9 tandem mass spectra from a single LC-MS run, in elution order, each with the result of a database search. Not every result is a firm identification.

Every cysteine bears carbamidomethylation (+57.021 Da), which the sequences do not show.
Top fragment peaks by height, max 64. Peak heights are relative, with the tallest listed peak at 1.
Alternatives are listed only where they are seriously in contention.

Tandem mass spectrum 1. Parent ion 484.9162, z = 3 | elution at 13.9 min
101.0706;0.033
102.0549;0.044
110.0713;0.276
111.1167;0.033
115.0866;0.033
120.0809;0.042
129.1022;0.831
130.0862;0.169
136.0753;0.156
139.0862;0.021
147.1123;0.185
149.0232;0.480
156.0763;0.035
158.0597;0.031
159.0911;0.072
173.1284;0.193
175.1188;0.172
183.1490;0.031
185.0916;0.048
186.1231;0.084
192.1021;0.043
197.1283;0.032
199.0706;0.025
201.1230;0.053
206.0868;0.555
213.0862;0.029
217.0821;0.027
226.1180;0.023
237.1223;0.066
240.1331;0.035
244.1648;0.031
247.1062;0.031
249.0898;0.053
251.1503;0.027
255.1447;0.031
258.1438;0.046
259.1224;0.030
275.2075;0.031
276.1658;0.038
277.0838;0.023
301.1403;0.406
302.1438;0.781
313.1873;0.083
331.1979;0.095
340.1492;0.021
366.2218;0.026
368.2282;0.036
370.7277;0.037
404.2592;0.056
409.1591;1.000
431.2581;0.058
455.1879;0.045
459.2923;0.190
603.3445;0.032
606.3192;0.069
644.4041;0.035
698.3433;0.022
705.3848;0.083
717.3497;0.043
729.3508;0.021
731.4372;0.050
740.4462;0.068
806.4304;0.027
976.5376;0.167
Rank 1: M(ox)ESLGSTSGKPSKK (90%)
Labelled peaks: 102.05: imm. E, 129.10: y1-H2O, 130.09: y1-NH3, 147.11: y1, 213.09: b2-CH4SO, 249.09: a2, 275.21: y2, 277.08: b2, 366.22: y7(2+), 459.29: y4, 644.40: y6, 731.44: y7, 976.54: y10

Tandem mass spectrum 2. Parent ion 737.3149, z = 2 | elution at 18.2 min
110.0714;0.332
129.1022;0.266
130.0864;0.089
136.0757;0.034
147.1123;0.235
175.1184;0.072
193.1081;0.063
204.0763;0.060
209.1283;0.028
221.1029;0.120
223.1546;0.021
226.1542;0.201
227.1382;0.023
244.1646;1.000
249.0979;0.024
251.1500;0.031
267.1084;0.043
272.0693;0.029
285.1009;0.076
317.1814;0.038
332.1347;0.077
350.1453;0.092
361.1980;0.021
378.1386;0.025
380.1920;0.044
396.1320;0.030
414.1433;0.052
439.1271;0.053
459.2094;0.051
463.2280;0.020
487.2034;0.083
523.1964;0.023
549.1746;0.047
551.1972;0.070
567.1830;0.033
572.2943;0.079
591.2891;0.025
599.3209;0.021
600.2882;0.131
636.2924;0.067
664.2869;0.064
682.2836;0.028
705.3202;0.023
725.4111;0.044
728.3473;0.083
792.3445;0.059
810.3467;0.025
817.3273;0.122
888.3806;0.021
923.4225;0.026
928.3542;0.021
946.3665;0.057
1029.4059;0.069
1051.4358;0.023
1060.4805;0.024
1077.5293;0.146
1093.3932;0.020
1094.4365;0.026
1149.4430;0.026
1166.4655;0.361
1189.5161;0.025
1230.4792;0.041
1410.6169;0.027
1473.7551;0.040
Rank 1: HM(ox)EHIQCYDPK (99%)
Labelled peaks: 110.07: imm. H, 129.10: y1-H2O, 130.09: y1-NH3, 136.08: imm. Y, 147.11: y1, 221.10: b2-CH4SO, 223.15: int(HI-CO), 226.15: y2-H2O, 227.14: y2-NH3, 244.16: y2, 249.10: int(EH-H2O), 251.15: int(HI), 267.11: int(EH), 285.10: b2, 350.15: b3-CH4SO, 380.19: int(EHI), 396.13: b3-H2O, 414.14: b3, 439.13: int(CYD), 487.20: b4-CH4SO, 551.20: b4, 567.18: int(QCYD), 600.29: b5-CH4SO, 636.29: a5, 664.29: b5, 682.28: y5, 728.35: b6-CH4SO, 792.34: b6, 810.35: y6, 888.38: b7-CH4SO, 923.42: y7, 1051.44: b8-CH4SO, 1060.48: y8, 1166.47: b9-CH4SO, 1189.52: y9, 1230.48: b9

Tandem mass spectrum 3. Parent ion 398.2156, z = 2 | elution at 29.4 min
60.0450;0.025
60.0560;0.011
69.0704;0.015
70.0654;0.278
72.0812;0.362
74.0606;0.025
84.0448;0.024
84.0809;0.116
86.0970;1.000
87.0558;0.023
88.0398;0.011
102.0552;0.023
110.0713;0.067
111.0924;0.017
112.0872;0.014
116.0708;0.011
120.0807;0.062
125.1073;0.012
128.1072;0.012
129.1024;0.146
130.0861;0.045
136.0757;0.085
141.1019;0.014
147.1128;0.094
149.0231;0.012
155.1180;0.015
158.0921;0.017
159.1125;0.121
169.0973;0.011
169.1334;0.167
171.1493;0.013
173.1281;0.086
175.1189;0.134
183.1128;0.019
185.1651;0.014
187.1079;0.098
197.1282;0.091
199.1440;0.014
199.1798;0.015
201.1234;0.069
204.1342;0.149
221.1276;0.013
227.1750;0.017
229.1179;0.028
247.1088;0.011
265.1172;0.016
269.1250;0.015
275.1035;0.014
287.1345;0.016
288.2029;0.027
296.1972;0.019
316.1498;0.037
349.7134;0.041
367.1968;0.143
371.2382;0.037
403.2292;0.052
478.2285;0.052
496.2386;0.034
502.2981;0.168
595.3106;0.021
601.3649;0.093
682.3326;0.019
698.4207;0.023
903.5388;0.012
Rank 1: LSVEYGK (95%)
Labelled peaks: 60.05: imm. S, 72.08: imm. V, 84.04: imm. E-H2O, 84.08: imm. K-NH3, 86.10: imm. L/I, 102.06: imm. E, 129.10: y1-H2O, 130.09: y1-NH3, 136.08: imm. Y, 147.11: y1, 173.13: a2, 183.11: b2-H2O, 187.11: y2-NH3, 201.12: b2, 204.13: y2, 229.12: int(VE), 316.15: int(SVE), 367.20: y3, 478.23: y4-H2O, 496.24: y4, 595.31: y5, 682.33: y6

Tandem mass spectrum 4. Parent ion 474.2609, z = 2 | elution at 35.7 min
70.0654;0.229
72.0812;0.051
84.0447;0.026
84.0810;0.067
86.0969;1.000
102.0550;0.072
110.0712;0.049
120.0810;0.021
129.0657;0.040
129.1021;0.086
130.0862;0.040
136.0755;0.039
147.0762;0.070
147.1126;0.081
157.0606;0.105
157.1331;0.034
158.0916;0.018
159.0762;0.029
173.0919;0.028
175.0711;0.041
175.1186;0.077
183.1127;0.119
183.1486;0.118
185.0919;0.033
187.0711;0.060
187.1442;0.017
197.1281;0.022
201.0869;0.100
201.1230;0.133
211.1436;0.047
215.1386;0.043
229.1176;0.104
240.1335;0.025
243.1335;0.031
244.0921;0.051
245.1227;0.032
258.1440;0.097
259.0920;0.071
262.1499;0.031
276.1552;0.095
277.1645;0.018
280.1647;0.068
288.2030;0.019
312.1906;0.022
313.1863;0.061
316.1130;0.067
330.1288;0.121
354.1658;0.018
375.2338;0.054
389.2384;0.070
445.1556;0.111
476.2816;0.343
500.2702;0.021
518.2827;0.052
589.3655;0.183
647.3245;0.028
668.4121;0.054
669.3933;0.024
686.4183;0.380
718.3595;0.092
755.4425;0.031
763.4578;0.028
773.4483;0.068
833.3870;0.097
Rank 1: SSSPLTISR (99%)
Labelled peaks: 70.07: imm. P, 86.10: imm. L/I, 147.08: a2, 157.06: b2-H2O, 158.09: y1-NH3, 175.07: b2, 175.12: y1, 183.11: int(IS-H2O), 183.15: int(PL-CO), 185.09: int(SP), 187.14: int(LT-CO), 197.13: int(LT-H2O), 201.12: int(IS), 211.14: int(PL), 215.14: int(LT), 244.09: b3-H2O, 245.12: y2-NH3, 262.15: y2, 312.19: int(PLT), 375.23: y3, 476.28: y4, 589.37: y5, 668.41: y6-H2O, 669.39: y6-NH3, 686.42: y6, 755.44: y7-H2O, 773.45: y7
Probable co-eluting peptide: LDAEEIEK (2+), giving 147.11: y1, 229.12: b2, 276.16: y2, 389.24: y3, 518.28: y4, 647.32: y5, 718.36: y6, 833.39: y7

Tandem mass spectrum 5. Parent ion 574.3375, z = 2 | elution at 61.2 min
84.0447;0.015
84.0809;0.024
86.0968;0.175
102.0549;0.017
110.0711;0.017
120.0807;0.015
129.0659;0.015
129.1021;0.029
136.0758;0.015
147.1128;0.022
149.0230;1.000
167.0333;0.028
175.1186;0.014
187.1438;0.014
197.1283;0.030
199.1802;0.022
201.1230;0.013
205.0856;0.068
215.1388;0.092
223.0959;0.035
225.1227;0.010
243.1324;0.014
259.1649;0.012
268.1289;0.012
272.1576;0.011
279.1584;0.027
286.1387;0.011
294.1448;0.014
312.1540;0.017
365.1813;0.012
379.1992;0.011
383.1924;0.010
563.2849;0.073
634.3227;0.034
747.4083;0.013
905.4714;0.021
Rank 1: ITSGIVSTEIK (60%)
Labelled peaks: 84.04: imm. E-H2O, 84.08: imm. K-NH3, 86.10: imm. L/I, 102.05: imm. E, 129.10: y1-H2O, 147.11: y1, 187.14: a2, 197.13: b2-H2O, 215.14: b2
Probable co-eluting peptide: EISALAPSTMK (2+), giving 243.13: b2, 379.20: y3, 563.28: y5, 634.32: y6, 747.41: y7, 905.47: y9

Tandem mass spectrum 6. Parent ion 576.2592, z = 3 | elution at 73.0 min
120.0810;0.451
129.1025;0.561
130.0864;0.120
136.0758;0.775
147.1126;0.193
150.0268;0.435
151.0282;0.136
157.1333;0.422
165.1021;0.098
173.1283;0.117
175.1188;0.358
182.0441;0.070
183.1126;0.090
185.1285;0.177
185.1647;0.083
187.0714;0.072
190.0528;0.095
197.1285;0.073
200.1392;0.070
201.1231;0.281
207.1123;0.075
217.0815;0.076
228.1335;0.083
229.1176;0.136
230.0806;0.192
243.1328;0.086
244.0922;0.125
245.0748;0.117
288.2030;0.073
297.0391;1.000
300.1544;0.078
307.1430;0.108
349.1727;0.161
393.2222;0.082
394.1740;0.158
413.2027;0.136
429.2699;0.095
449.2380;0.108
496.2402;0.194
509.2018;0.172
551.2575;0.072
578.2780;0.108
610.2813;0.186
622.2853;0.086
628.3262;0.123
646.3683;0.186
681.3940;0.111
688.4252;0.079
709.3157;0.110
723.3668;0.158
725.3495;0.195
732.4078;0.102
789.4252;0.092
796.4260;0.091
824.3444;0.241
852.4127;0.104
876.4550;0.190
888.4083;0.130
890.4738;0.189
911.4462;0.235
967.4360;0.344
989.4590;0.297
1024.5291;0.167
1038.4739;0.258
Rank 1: YM(ox)DQAITYFEHHR (99%)
Labelled peaks: 120.08: imm. F, 136.08: imm. Y, 175.12: y1, 449.24: y3, 578.28: y4, 725.35: y5, 888.41: y6, 989.46: y7

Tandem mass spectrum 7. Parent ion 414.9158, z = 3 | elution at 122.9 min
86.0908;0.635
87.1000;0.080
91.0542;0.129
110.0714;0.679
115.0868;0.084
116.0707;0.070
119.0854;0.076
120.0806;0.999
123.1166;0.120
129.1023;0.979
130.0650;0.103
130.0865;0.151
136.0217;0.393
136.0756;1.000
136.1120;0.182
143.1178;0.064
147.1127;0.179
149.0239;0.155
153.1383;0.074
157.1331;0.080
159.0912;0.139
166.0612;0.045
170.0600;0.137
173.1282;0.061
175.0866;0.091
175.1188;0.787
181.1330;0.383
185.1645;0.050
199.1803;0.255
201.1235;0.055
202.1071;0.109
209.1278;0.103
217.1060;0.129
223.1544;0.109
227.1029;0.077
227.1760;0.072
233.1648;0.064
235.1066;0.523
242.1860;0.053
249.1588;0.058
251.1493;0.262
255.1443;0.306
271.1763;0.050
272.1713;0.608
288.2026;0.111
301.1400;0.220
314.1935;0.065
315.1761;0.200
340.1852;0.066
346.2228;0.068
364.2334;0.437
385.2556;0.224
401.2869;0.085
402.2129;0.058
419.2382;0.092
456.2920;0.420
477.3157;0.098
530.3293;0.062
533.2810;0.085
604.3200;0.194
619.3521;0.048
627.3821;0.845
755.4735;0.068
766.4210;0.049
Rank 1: LLHLFYALPR (99%)
Labelled peaks: 110.07: imm. H, 120.08: imm. F, 136.08: imm. Y, 175.12: y1, 199.18: a2, 223.15: int(LH-CO), 227.18: b2, 235.11: int(YA), 251.15: int(LH), 255.14: y2-NH3, 272.17: y2, 346.22: b3-H2O, 364.23: b3, 385.26: y3, 456.29: y4, 477.32: b4, 619.35: y5, 766.42: y6

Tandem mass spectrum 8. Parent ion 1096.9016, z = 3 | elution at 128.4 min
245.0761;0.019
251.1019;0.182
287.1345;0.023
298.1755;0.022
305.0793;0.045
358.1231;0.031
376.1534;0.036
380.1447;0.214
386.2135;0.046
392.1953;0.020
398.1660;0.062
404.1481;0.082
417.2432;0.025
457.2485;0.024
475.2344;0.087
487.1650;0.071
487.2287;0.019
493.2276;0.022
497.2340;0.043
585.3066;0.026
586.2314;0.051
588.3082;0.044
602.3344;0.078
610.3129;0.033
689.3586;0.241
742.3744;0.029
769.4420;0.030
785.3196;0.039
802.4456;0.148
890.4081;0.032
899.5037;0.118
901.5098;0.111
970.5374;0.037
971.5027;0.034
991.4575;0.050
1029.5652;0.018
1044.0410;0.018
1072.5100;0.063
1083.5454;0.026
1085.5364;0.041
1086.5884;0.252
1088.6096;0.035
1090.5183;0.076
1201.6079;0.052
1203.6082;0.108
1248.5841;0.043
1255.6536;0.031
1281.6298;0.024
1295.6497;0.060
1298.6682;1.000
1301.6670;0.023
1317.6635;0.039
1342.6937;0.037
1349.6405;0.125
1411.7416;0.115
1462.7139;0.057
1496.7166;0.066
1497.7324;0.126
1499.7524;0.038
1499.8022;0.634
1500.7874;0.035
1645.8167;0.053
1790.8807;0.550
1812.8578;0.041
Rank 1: AHIEHSTNTVINTNITTVSGEVAPISPLMNK (90%)
Labelled peaks: 298.18: int(PIS), 392.20: y3, 487.23: b9-H2O(2+), 585.31: y5-NH3, 602.33: y5, 689.36: y6, 802.45: y7, 890.41: b8, 899.50: y8, 970.54: y9, 991.46: b9, 1072.51: b10-H2O, 1090.52: b10, 1203.61: b11, 1255.65: y12, 1298.67: y25-H2O(2+), 1317.66: b12, 1342.69: y13, 1645.82: b15

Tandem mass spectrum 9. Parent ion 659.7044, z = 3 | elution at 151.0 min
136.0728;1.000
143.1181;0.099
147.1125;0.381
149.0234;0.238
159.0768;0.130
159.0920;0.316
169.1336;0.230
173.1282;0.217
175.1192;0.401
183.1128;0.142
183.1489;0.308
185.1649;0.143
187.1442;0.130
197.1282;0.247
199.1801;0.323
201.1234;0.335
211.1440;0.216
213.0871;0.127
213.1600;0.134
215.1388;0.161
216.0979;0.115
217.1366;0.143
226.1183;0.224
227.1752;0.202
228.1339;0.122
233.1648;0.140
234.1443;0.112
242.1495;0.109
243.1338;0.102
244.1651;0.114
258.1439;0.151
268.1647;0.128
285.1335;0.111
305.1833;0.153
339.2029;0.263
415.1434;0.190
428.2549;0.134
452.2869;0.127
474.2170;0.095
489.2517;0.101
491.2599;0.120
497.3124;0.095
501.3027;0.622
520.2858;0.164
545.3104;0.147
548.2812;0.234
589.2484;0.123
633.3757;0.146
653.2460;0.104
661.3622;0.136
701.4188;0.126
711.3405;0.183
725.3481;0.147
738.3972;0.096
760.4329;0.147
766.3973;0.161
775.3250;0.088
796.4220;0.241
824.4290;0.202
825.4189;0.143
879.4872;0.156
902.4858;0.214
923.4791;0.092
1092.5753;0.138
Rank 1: IPQLPTVPDSDLSIPVASK (90%)
Labelled peaks: 147.11: y1, 183.15: a2, 211.14: b2, 234.14: y2, 242.15: y5-H2O(2+), 305.18: y3, 339.20: b3, 452.29: b4, 501.30: y5, 701.42: y7

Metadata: Sample origin: Schistosoma mansoni. Conditions of this sample: material: male posterior third (back end); time: adult, 45 days after mouse infection; sex: male. The digestion used trypsin.